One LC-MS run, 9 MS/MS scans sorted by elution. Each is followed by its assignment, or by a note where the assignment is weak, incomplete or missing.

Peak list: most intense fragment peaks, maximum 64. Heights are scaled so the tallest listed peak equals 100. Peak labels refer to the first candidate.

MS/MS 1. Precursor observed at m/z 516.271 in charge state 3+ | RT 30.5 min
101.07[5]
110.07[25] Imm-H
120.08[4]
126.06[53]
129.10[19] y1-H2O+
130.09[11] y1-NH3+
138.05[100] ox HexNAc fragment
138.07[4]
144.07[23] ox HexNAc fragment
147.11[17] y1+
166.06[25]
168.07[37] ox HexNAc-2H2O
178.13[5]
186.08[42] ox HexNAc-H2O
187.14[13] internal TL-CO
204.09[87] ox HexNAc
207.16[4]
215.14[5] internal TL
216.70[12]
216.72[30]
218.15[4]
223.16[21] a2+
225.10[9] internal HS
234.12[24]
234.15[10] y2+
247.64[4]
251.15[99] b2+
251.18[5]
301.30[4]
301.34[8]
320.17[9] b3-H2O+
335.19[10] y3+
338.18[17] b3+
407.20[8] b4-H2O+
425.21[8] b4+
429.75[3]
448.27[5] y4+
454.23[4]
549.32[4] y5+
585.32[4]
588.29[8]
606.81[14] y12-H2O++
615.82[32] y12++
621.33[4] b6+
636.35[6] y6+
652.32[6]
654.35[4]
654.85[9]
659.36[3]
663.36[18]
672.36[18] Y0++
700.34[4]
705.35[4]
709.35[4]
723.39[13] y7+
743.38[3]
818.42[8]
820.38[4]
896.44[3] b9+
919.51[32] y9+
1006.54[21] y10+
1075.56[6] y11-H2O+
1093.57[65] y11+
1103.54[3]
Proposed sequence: LHSSPVSSTLTSK plus O-linked sugar of composition HexNAc1 (+203.079 Da), site not determined
Probability: 0.90

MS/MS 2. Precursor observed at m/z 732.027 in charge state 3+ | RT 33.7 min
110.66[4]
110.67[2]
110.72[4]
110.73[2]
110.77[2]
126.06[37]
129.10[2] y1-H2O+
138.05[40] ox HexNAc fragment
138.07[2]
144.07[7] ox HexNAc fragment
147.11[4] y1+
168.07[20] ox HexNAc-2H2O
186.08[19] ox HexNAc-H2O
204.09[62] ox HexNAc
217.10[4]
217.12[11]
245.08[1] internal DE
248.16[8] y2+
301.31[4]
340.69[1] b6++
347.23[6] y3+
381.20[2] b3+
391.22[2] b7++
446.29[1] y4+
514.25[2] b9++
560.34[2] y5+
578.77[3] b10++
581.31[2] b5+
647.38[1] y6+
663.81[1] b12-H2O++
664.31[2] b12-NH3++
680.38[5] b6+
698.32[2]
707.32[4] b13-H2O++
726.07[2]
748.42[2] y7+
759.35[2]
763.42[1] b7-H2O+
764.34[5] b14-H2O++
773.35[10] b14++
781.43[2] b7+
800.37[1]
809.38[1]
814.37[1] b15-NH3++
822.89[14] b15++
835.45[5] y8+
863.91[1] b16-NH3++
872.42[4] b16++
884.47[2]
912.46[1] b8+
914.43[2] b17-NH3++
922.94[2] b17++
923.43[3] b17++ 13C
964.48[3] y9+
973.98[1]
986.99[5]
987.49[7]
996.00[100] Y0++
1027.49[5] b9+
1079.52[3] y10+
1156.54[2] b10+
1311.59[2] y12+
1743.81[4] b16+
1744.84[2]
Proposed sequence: SHRTVVTMDESTSNVVTK and O-linked sugar of composition HexNAc1 (+203.079 Da), position not fixed by the fragments
Probability: 0.90

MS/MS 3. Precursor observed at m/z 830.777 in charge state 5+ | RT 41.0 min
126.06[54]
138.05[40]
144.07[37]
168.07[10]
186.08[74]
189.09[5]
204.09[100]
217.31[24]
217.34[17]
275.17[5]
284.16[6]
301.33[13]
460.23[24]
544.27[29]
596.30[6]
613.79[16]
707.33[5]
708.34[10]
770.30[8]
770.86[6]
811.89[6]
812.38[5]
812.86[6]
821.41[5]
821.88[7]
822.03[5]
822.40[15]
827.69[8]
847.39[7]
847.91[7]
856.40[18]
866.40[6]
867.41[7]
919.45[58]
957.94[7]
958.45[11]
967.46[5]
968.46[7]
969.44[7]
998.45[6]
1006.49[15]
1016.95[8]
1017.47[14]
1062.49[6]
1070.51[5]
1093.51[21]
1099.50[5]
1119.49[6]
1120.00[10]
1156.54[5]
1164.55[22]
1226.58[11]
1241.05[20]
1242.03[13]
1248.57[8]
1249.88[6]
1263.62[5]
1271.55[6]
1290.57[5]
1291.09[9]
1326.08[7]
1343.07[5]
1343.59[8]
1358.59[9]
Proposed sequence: no reliable match

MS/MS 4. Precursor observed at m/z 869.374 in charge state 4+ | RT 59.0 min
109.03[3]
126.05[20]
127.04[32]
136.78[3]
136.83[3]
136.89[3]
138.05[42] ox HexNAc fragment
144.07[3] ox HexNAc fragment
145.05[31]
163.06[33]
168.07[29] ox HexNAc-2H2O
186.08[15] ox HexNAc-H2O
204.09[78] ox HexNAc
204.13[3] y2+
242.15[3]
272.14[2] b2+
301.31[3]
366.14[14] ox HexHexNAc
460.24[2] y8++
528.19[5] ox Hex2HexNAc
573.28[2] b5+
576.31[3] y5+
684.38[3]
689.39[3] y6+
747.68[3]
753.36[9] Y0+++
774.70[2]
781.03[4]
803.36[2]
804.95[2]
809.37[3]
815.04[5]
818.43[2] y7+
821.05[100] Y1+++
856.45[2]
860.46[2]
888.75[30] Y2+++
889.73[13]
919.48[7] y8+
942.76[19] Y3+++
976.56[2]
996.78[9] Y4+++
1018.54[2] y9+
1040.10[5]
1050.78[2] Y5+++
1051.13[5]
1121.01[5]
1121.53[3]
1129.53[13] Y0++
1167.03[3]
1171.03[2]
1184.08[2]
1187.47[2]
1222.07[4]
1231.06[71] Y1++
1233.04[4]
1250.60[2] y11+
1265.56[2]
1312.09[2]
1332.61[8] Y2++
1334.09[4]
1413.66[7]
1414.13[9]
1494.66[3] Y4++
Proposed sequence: RDAMVGN(HexNAc2Hex5)YTCEVTELSREGK
Probability: 0.90
Matched intensity: 67%

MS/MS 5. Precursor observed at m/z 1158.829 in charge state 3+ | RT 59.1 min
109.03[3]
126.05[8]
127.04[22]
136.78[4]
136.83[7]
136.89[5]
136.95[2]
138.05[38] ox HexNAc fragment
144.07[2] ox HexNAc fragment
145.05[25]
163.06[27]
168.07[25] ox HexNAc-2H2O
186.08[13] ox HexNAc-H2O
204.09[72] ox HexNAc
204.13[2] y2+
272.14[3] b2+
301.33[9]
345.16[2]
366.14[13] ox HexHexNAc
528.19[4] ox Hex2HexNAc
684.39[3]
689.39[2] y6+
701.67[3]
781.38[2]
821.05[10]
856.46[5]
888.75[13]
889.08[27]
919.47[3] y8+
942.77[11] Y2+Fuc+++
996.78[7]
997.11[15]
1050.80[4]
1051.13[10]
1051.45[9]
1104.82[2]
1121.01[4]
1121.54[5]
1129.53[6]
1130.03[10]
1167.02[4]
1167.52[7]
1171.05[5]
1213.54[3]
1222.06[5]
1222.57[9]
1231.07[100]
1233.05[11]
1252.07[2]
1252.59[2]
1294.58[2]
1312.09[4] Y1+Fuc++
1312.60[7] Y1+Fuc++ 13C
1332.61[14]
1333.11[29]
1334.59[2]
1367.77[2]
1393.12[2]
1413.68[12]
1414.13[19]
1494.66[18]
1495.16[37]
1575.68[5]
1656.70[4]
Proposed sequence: RDAM(ox)VGN(HexNAc2Hex4Fuc1)YTCEVTELSREGK
Probability: 0.90
Matched intensity: 27%

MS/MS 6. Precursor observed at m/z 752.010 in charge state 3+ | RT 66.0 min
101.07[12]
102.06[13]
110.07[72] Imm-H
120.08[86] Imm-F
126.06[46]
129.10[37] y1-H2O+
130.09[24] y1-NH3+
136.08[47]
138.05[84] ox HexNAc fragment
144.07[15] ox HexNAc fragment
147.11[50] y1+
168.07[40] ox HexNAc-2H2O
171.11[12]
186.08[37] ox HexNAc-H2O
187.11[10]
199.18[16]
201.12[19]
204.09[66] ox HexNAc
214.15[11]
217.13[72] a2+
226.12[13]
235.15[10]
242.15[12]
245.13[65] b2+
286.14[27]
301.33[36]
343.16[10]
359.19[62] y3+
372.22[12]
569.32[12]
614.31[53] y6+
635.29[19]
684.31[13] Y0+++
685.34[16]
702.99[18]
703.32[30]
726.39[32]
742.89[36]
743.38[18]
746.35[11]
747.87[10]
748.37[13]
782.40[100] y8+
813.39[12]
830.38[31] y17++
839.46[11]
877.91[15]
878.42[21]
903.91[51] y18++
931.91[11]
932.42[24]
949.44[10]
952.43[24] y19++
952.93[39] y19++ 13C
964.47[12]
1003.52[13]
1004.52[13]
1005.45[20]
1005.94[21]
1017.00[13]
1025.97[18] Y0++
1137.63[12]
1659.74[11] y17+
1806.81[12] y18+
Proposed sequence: FPFGSSCTGTFHPAPSAPDK and O-linked sugar of composition HexNAc1 (+203.079 Da), position not fixed by the fragments
Probability: 0.90

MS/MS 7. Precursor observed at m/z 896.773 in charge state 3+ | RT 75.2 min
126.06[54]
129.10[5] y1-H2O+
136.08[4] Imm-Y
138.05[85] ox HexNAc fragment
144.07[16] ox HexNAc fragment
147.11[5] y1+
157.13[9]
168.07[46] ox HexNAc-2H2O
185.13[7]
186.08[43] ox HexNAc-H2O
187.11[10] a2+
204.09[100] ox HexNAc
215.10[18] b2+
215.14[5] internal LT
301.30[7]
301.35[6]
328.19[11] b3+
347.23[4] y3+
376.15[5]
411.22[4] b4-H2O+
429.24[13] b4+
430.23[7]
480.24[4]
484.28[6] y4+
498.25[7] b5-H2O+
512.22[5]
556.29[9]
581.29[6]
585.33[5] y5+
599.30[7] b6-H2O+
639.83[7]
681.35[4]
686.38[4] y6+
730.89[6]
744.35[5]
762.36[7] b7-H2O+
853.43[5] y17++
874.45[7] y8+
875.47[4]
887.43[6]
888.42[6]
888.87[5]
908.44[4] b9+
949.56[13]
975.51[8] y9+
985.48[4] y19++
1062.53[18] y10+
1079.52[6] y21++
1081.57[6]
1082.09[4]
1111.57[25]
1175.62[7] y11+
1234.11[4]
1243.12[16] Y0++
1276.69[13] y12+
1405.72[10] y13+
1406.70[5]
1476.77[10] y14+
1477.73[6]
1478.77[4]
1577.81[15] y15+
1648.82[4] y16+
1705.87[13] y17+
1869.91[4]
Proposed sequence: DVLTSTYGATAETLSTSTTTHVTK with O-linked sugar of composition HexNAc1 (+203.079 Da); the site is not settled
Probability: 0.90

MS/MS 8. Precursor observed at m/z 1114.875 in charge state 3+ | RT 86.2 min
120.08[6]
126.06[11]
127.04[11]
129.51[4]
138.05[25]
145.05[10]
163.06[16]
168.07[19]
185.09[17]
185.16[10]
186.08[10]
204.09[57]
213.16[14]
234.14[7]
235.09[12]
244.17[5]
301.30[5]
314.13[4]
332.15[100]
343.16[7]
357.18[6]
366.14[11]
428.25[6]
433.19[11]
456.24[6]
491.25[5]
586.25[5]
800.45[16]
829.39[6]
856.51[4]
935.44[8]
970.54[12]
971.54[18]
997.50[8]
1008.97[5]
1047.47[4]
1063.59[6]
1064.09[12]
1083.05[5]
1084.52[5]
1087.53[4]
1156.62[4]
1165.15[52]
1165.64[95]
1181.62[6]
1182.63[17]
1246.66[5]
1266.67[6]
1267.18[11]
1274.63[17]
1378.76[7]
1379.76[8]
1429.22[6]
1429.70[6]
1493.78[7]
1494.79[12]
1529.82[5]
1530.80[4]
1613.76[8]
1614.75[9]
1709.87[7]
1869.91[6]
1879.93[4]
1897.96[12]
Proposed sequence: none found

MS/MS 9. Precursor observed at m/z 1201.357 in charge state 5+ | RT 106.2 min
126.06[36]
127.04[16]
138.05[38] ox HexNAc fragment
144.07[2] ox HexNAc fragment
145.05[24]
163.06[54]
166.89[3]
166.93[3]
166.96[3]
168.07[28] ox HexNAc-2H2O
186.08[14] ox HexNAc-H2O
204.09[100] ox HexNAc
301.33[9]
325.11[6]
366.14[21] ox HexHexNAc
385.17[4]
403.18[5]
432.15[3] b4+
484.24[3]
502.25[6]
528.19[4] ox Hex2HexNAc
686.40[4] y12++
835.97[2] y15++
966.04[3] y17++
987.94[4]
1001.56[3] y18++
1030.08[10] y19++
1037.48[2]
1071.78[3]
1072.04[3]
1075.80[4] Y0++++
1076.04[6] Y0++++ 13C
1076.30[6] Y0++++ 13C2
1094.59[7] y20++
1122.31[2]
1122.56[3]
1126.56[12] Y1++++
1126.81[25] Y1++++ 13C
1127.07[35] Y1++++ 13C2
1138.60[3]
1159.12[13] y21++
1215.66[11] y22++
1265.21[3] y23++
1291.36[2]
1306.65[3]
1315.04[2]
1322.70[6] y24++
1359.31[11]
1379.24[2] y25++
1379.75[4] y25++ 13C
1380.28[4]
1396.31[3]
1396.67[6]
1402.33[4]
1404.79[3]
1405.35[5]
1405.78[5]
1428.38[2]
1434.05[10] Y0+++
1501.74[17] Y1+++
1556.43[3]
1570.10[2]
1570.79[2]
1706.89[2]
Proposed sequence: DMN(HexNAc2Hex8)ATEQVHTATMLLDVLEEGAFLLADNVREPARFLAAK
Probability: 0.90
Matched intensity: 61%

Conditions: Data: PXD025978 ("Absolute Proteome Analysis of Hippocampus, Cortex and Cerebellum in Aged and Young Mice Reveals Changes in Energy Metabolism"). The sample material stems from Mus musculus. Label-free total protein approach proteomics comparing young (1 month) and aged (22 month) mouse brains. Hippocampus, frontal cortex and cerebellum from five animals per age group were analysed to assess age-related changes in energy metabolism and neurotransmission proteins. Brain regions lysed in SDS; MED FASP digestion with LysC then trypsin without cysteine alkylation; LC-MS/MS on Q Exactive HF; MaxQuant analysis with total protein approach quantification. Recorded for this sample: strain: C57BL/10J; extract: SDS lysate, MED FASP LysC and trypsin digest. Digested with trypsin. Measured on Q Exactive HF (HCD).